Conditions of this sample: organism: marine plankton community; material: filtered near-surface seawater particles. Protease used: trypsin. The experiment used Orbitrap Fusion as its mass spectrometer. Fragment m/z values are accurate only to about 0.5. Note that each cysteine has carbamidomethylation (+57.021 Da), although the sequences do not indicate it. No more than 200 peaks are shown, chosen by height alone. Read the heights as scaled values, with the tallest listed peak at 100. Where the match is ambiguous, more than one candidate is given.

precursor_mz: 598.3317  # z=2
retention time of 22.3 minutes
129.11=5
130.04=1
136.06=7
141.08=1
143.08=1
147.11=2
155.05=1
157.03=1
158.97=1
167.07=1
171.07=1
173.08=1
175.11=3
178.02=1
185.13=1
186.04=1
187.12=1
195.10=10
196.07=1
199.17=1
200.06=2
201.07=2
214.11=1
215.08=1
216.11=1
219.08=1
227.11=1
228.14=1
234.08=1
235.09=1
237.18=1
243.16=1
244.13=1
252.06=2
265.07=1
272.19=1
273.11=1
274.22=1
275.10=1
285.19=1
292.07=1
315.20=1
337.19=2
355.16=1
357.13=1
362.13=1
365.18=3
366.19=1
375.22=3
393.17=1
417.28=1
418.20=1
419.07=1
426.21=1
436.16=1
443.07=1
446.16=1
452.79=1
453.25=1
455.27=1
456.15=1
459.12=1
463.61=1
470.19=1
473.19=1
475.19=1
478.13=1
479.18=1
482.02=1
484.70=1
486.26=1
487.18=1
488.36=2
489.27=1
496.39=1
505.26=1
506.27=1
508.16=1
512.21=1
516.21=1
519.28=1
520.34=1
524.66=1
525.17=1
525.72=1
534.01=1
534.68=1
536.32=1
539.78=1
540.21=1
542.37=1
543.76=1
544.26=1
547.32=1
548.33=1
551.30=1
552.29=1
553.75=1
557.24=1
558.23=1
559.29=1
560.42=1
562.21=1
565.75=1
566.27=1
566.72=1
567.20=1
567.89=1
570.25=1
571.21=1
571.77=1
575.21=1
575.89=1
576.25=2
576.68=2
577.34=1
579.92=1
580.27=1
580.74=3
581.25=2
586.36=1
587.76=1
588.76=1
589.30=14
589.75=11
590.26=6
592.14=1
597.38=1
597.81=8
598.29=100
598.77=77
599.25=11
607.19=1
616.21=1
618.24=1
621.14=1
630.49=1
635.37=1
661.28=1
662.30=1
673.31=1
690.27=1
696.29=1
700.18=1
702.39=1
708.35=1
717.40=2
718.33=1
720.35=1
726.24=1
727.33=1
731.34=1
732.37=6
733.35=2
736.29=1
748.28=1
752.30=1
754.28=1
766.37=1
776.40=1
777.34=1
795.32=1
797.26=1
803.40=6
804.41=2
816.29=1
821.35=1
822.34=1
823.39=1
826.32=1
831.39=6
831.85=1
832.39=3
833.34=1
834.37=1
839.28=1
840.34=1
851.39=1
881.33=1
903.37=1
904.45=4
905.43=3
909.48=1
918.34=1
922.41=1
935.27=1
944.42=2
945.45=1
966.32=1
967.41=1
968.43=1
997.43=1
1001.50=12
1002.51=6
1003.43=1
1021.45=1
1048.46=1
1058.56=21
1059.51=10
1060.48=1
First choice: HGGINQTITVR
Match probability: 99%
PTMs: none; Elemental formula: C50H86N18O16; Intensity explained: 22%; Backbone bonds with an ion: 9 of 10; Order taken from the database: Q6-T7
Labelled peaks:
1058.56: y10+
1001.50: y9+
589.75: prec-H2O++
1059.51: y10+ M+1
195.10: b2+
831.39: y7+
1002.51: y9+ M+1
803.40: b8-H2O+
904.45: b9-H2O+
375.22: y3+
175.11: y1+
365.18: b4+
944.42: y8+
717.40: y6+
252.06: b3+
337.19: a4+
488.36: y4+
479.18: b5+
274.22: y2+
945.45: y8+ M+1
234.08: b3-H2O+
167.07: a2+
366.19: b4+ M+1
690.27: b7-H2O+
708.35: b7+